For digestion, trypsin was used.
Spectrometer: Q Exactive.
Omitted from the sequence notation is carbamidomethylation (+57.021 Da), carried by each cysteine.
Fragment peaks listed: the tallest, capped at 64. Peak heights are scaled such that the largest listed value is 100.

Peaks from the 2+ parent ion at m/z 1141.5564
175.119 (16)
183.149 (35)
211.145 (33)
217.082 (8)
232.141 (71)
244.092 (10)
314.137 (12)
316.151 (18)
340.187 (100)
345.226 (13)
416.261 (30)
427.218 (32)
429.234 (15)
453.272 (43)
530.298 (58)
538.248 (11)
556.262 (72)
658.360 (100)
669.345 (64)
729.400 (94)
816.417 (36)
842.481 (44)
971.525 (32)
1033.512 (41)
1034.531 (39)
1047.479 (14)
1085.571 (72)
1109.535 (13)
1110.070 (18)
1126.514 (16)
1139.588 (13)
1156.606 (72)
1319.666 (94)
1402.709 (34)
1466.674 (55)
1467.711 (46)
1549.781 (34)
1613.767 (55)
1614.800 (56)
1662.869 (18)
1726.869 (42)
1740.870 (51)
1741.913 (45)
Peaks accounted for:
658.360: y(7)
340.187: internal PLE
1319.666: y(13)
729.400: y(8)
556.262: b(5)
1085.571: y(11)
1156.606: y(12)
232.141: y(2)
669.345: b(6)
530.298: y(5)
1613.767: y(15)
842.481: y(9)
453.272: internal PLEL
1726.869: y(16)
1033.512: y(19)++
816.417: b(7)
183.149: internal PL-CO
1549.781: y(15)-CH4SO
1402.709: y(14)-CH4SO
211.145: internal PL
427.218: b(4)
971.525: y(10)
416.261: y(4)
1662.869: y(16)-CH4SO
175.119: y(1)
1126.514: b(9)
345.226: y(3)
1139.588: y(12)-NH3
314.137: b(3)
538.248: b(5)-H2O
244.092: internal NE
217.082: b(2)
Top candidate: TDPLELFM(ox)YANEIAGANAIGR (confident)
Molecular formula: C100H156N26O33S | Monoisotopic mass: 2281.1049 Da | Error: -2.9 ppm | Cleavages seen: 18 of 20 | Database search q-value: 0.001 | From protein: Argininosuccinate synthase (ASSY, B5YLI4) | Location: 246-266 | Observed mass: 2281.098 Da | Termini: one end was not made by the enzyme | Residues whose order the peaks leave open: T1-D2, G15-A16